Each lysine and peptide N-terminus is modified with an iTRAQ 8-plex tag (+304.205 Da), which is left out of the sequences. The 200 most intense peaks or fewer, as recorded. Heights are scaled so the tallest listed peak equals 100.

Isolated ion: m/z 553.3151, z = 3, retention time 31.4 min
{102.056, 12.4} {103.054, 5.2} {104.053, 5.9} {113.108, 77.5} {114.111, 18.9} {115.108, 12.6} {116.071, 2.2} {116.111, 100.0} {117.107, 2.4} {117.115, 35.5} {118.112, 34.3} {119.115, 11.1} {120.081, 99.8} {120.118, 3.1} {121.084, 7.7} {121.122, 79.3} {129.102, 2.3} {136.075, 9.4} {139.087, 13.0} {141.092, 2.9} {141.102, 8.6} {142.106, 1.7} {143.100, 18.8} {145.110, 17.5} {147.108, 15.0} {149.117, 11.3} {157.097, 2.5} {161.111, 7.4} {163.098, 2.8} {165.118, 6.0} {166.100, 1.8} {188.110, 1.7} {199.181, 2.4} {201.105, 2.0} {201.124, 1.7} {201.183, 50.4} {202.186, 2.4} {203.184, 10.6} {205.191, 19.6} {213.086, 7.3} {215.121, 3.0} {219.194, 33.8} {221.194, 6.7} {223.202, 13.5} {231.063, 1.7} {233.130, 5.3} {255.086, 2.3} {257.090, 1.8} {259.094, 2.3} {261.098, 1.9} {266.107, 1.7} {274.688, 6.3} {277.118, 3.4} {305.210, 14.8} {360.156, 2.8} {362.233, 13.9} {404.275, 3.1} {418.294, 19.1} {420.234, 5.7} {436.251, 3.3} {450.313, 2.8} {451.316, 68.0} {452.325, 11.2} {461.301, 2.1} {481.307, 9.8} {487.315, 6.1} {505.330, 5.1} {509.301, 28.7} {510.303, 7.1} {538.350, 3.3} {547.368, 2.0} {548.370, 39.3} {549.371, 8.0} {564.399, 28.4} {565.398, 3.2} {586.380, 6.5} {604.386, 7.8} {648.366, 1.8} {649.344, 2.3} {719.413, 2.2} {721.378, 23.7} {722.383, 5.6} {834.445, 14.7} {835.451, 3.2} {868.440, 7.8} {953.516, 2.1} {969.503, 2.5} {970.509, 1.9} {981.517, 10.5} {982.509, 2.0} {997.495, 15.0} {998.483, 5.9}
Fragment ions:
116.111: reporter
121.122: reporter
113.108: reporter
451.316: y1
548.370: y2
117.115: reporter
118.112: reporter
509.301: b2
721.378: b4
114.111: reporter
997.495: b6
305.210: whole tag
362.233: b1
115.108: reporter
102.056: immonium E
119.115: reporter
481.307: a2
549.371: y2+i
868.440: b5
510.303: b2+i
274.688: y2(2+)
722.383: b4+i
120.118: reporter
360.156: int FPD
117.107: reporter
Assignment: GFPDFELPK
How sure: secure
Also possible: none close
Formula: C65[13C]14H120N16[15N]2O20 | Monoisotopic mass: 1656.9337 Da | Precursor error: -6.1 ppm | Bonds covered: 7 of 8 | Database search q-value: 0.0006 | From protein: Microtubule-associated protein 1Ab (A0A3Q1EYE7) | Species: Acanthochromis polyacanthus | Observed mass: 1656.923 Da

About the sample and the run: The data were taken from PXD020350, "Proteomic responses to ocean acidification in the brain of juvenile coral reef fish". Material from Acanthochromis polyacanthus was analysed. Conditions of this sample: material: whole brain; time: juvenile, 5 weeks old; extract: protein, tryptic peptides, SCX fractionated; mixed channels: control and elevated CO2 (short-term, long-term, inter-generational) for sensitive and tolerant parental phenotypes. Digestion: trypsin. Instrument of acquisition: Q Exactive HF.